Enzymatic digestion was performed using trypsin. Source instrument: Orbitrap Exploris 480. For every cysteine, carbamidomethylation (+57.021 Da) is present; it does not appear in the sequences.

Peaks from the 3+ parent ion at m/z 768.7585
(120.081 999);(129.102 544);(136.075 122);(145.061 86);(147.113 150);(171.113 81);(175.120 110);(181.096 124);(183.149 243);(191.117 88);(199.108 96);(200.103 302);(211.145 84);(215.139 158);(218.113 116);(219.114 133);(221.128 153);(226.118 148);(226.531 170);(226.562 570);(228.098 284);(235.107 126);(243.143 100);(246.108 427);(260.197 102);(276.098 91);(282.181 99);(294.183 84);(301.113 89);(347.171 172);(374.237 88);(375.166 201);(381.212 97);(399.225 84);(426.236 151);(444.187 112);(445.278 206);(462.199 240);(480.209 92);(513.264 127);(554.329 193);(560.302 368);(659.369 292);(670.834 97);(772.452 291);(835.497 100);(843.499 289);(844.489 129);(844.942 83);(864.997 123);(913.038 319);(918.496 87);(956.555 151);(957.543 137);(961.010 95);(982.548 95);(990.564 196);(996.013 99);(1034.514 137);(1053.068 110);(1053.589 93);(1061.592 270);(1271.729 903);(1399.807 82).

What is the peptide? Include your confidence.
SGTFSPTLNKPIAFALVDANIK
Confidence in the match: 99%

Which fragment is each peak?
imm F at 120.081, y1-H2O at 129.102, b2 at 145.061, y1 at 147.113, internal PT-CO at 171.113, internal PT-H2O at 181.096, internal PI-CO at 183.149, internal AF-CO at 191.117, internal PT at 199.108, internal PI at 211.145, internal TL at 215.139, a3 at 218.113, internal AF at 219.114, b3-H2O at 228.098, internal FS at 235.107, internal NK at 243.143, b3 at 246.108, y2 at 260.197, internal PIA at 282.181, internal DAN at 301.113, y3 at 374.237, b4-H2O at 375.166, internal SPTL at 399.225, internal PTLN at 426.236, y4 at 445.278, b5-H2O at 462.199, b5 at 480.209, internal PTLNK at 554.329, y5 at 560.302, y6 at 659.369, y7 at 772.452, y8 at 843.499, y17++ at 913.038, y18++ at 956.555, y9 at 990.564, y10 at 1061.592, y12 at 1271.729, y13 at 1399.807

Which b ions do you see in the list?
b2, b3 and b5.

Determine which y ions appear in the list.
y1, y2, y3, y4, y5, y6, y7, y8, y9, y10, y12, y13, y17 and y18.

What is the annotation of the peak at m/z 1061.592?
The peak at m/z 1061.592 comes from y10, that is, the last 10 residues (AFALVDANIK), charge 1+.

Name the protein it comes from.
Aminomethyltransferase (gcvT, H9UCE8), residues 402 to 423.